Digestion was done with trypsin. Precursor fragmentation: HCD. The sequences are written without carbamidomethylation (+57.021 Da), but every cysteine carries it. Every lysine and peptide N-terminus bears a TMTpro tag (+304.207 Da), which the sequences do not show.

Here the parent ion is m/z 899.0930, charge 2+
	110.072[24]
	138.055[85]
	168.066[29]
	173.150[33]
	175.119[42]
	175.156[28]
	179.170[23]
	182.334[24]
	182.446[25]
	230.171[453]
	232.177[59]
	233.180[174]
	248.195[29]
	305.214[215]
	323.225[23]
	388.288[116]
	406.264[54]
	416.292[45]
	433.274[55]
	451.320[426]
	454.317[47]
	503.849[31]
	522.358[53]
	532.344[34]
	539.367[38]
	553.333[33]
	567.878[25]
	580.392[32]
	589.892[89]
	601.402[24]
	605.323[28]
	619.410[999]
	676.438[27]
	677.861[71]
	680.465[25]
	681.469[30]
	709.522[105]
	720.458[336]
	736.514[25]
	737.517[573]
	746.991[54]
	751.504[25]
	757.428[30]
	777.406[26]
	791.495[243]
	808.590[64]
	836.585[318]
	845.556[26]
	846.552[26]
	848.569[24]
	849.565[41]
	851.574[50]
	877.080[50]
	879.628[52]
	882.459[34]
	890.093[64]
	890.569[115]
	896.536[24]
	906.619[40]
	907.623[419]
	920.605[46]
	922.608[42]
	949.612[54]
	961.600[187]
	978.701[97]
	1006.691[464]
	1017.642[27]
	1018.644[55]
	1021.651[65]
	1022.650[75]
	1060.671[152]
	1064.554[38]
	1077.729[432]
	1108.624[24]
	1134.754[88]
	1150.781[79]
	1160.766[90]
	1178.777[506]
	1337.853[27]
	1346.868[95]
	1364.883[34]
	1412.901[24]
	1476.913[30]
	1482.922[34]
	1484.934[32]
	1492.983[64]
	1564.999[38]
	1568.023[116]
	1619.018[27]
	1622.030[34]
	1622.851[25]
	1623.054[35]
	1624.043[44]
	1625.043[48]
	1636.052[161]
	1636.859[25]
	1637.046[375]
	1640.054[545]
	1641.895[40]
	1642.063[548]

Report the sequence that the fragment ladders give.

The uncharged mass of the precursor at m/z 899.0930 (2+) is 1796.171 Da.

We read the y series from the C-terminus, starting from water plus a proton (19.018):
y1 451.320: +432.302 = K(+304.21)
y2 522.358: +71.038 = A
y3 619.410: +97.052 = P
y4 720.458: +101.048 = T
y5 791.495: +71.037 = A
y6 890.569: +99.074 = V
y7 961.600: +71.031 = A
y8 1060.671: +99.071 = V
Remaining mass between the last y ion and MH+: 736.51 = K(+304.21) with the terminal +304.21

From the N-terminus, the b series, with one proton (1.007) as its origin:
b1 737.517: +736.510 = K(+304.21) with the terminal +304.21
b2 836.585: +99.068 = V
b3 907.623: +71.038 = A
b4 1006.691: +99.068 = V
b5 1077.729: +71.038 = A
b6 1178.777: +101.048 = T
b8 1346.868: +168.091 = perhaps A + P (order unknown)
What is left from the last b ion to MH+ less water: 432.30 = K(+304.21)

We match the spectrum to KVAVATPAK, calculated mass 1796.171 Da.

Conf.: almost certain, 99%
Assigned peaks:
| m/z | ion |
|---|---|
| 305.214 | cleaved tag |
| 451.320 | y1 |
| 503.849 | b4²⁺ |
| 522.358 | y2 |
| 539.367 | b5²⁺ |
| 589.892 | b6²⁺ |
| 601.402 | y3-H2O |
| 619.410 | y3 |
| 709.522 | a1 |
| 720.458 | y4 |
| 737.517 | b1 |
| 791.495 | y5 |
| 808.590 | a2 |
| 836.585 | b2 |
| 879.628 | a3 |
| 890.093 | p-H2O²⁺ |
| 890.569 | y6 |
| 907.623 | b3 |
| 961.600 | y7 |
| 978.701 | a4 |
| 1006.691 | b4 |
| 1060.671 | y8 |
| 1077.729 | b5 |
| 1150.781 | a6 |
| 1160.766 | b6-H2O |
| 1178.777 | b6 |
| 1346.868 | b8 |